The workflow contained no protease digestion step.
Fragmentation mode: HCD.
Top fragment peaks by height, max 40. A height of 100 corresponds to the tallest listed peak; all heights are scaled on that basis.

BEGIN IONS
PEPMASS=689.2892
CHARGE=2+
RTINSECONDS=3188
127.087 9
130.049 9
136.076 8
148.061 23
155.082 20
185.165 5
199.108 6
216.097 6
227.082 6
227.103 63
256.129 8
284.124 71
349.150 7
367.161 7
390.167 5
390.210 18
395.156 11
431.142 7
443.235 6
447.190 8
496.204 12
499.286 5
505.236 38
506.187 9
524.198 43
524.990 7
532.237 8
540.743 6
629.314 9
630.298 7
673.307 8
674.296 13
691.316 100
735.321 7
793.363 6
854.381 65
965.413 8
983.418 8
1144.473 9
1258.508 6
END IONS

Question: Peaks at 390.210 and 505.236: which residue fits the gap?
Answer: The interval measures 115.026 and matches aspartate (D), residue mass 115.027.

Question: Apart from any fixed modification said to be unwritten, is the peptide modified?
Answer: Yep: cyclisation to pyroglutamate on the N-terminus.

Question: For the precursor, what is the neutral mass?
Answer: With 1.00728 as the proton mass, (m/z − 1.00728) × 2 = 1376.564 Da.

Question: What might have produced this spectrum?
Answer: [Gln->pyro-Glu]-QEGPEYWDRNT
Probability correct: 99%
Not ruled out: n/a

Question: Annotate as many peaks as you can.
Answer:
127.09	internal-GP-CO
136.08	immonium Y
155.08	internal-GP
199.11	internal-PE-CO
216.10	y2-H2O
227.10	internal-PE
284.12	internal-EGP
367.16	a4
390.17	internal-PEY
390.21	y3
395.16	b4
447.19	internal-GPEY
496.20	a5
505.24	y4
506.19	b5-H2O
524.20	b5
540.74	y8++
673.31	y5-H2O
674.30	y5-NH3
691.32	y5
854.38	y6
965.41	y7-H2O
983.42	y7
1144.47	b9
1258.51	b10

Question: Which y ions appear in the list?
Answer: y3, y4, y5, y6, y7 and y8.

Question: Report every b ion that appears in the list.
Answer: b4, b5, b9 and b10.